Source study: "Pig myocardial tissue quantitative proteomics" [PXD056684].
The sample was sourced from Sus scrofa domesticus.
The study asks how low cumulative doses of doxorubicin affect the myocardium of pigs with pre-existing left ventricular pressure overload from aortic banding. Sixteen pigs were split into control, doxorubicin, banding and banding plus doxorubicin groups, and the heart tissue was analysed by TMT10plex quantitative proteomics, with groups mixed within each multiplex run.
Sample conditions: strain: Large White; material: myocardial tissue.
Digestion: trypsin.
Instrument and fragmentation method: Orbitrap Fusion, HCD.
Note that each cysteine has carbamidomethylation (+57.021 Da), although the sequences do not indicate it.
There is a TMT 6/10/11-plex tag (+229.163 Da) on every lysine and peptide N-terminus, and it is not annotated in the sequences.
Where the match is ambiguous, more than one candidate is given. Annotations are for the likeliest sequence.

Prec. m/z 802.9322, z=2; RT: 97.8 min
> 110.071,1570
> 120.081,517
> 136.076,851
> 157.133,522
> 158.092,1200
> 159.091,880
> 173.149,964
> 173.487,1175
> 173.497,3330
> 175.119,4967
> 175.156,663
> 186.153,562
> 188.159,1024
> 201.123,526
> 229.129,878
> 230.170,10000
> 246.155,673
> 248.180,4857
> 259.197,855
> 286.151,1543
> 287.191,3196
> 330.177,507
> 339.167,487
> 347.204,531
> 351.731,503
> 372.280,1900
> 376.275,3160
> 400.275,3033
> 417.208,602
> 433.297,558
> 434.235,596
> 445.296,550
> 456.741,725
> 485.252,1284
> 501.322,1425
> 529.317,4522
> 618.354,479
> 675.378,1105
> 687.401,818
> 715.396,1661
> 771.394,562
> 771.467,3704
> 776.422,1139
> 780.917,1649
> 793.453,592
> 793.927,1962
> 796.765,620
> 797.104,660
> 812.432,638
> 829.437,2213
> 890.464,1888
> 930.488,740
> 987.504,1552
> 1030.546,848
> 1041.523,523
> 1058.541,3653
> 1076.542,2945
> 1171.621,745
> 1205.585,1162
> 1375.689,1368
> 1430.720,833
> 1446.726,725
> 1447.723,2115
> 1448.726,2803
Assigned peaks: 175.12 = y1 | 246.16 = y2 | 347.20 = y3 | 434.24 = y4 | 618.35 = y6 | 675.38 = y7 | 776.42 = y8 | 890.46 = y9 | 1076.54 = y10 | 1205.59 = y11 | 287.19 = b1 | 400.28 = b2 | 529.32 = b3 | 715.40 = b4 | 829.44 = b5 | 930.49 = b6 | 987.50 = b7 | 1058.54 = b8 | 1171.62 = b9 | 158.09 = y1-NH3 | 229.13 = y2-NH3 | 330.18 = y3-NH3 | 417.21 = y4-NH3 | 1041.52 = b8-NH3 | 259.20 = a1 | 372.28 = a2 | 501.32 = a3 | 687.40 = a4 | 1030.55 = a8 | 793.93 = precursor-H2O++ | 201.12 = IS internal | 159.09 = Imm-W | 230.17 = whole tag
Possible sequences:
1. GLEWNTGAISTAR	high
Theoretical neutral mass: 1603.8521 Da
Precursor mass error: -1.4 ppm
Share of listed intensity explained: 59%
Bond coverage: 12 of 12
Measured neutral mass: 1603.850 Da